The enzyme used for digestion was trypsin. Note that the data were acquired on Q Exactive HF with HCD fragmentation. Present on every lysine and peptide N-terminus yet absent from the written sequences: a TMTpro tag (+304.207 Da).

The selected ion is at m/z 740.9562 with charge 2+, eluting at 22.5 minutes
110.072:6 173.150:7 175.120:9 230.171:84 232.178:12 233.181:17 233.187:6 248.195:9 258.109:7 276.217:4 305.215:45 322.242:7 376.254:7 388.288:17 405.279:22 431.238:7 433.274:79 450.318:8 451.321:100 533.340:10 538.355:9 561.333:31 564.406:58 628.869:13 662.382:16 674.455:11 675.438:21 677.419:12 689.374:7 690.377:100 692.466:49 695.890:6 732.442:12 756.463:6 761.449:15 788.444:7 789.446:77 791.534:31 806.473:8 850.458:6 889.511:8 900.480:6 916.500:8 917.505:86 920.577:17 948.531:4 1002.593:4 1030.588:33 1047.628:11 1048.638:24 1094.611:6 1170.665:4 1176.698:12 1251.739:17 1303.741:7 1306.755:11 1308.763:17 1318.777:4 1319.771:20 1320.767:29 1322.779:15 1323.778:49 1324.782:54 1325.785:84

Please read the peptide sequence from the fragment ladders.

The neutral mass is 1479.898 Da for the 2+ precursor at m/z 740.9562.

For the y series, read from the C-terminus and start from water plus a proton (19.018):
y1 451.321: +432.303 = K(+304.21)
y2 564.406: +113.085 = L/I
y3 692.466: +128.060 = Q
y4 791.534: +99.068 = V
y5 920.577: +129.043 = E
y6 1048.638: +128.061 = Q
Final y -> MH+: 432.27 = Q with the terminal +304.21

Reading from the N-terminal end, the b series starts at a proton (1.007):
b1 433.274: +432.267 = Q with the terminal +304.21
b2 561.333: +128.059 = Q
b3 690.377: +129.044 = E
b4 789.446: +99.069 = V
b5 917.505: +128.059 = Q
b6 1030.588: +113.083 = L/I
From the final b ion to the full peptide (MH+, water subtracted): 432.31 = K(+304.21)

It matches QQEVQLK, which is 1479.891 Da by calculation. The mass differences alone cannot distinguish L from I.

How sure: 0.99
Peak labels:
  451.321 y1 +K
  564.406 y2 +L
  692.466 y3 +Q
  791.534 y4 +V
  920.577 y5 +E
  1048.638 y6 +Q
  433.274 b1 +Q
  561.333 b2 +Q
  690.377 b3 +E
  789.446 b4 +V
  917.505 b5 +Q
  1030.588 b6 +L
  674.455 y3-H2O
  675.438 y3-NH3
  900.480 b5-NH3
  405.279 a1
  533.340 a2
  662.382 a3
  761.449 a4
  889.511 a5
  1002.593 a6
  732.442 precursor-NH3^2
  258.109 int. QE
  305.215 cleaved tag